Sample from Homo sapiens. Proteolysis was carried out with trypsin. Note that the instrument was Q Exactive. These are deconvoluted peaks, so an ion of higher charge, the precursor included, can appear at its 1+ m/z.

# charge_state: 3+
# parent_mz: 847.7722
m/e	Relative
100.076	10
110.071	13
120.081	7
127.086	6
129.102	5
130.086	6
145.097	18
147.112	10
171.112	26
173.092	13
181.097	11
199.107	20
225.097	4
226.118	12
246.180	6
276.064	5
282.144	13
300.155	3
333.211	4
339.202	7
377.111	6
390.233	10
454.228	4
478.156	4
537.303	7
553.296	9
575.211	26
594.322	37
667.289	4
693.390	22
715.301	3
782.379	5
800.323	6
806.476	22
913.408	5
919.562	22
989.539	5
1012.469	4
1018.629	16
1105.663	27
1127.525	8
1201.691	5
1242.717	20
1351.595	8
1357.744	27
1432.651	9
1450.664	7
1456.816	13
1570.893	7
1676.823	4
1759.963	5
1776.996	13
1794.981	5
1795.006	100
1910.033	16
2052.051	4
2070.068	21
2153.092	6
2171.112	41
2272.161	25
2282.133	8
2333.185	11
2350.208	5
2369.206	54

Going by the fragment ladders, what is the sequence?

The 3+ precursor at m/z 847.7722 corresponds to a neutral mass of 2540.295 Da.

We read the y series from the C-terminus, starting from water plus a proton (19.018):
y1 147.112: +128.094 = K
y2 246.180: +99.068 = V
y3 333.211: +87.031 = S
y4 390.233: +57.022 = G
y5 537.303: +147.070 = F
y6 594.322: +57.019 = G
y7 693.390: +99.068 = V
y8 806.476: +113.086 = L/I
y9 919.562: +113.086 = L/I
y10 1018.629: +99.067 = V
y11 1105.663: +87.034 = S
y12 1242.717: +137.054 = H
y13 1357.744: +115.027 = D
y14 1456.816: +99.072 = V
y? 1795.006: +338.190 = a gap that this step does not resolve
y? 1910.033: +115.027 = D
y? 2070.068: +160.035 = C(+57.02)
y? 2171.112: +101.044 = T
y? 2272.161: +101.049 = T
y? 2369.206: +97.045 = P
Subtracting the last y ion from MH+: 172.10 = perhaps A + T (order unknown)

Combined: <gap 172.10>PTTC(cam)D<gap 338.190>VDHSVLLVGFGSVK. These steps give only the mass of each gap. Each L may be isoleucine.

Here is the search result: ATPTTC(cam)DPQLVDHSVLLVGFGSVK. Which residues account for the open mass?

AT accounts for the 172.10 gap (calc. 172.085).
PQL accounts for the 338.190 gap (calc. 338.195).
The peptide's calculated mass is 2540.294 Da.

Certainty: very high
Peak assignments: 1795.006 (y17), 2369.206 (y22), 2171.112 (y20), 594.322 (y6), 1105.663 (y11), 1357.744 (y13), 575.211 (PTTC(cam)D internal), 171.112 (TP-CO internal), 2272.161 (y21), 806.476 (y8), 919.562 (y9), 693.390 (y7), 2070.068 (y19), 1242.717 (y12), 199.107 (TP internal), 145.097 (a2), 1910.033 (y18), 1018.629 (y10), 173.092 (b2), 110.071 (imm H), 282.144 (TPT-H2O internal), 1456.816 (y14), 1776.996 (y17-H2O), 226.118 (PQ internal), 181.097 (TP-H2O internal), 147.112 (y1), 390.233 (y4), 553.296 (PQLVD internal), 339.202 (PQL internal), 120.081 (imm F), 537.303 (y5), 377.111 (TC(cam)D internal), 130.086 (y1-NH3), 246.180 (y2), 2153.092 (y20-H2O), 276.064 (C(cam)D internal), 129.102 (y1-H2O), 2052.051 (y19-H2O), 454.228 (b5-H2O), 333.211 (y3), 478.156 (TTC(cam)D internal), 225.097 (HS internal), 300.155 (TPT internal)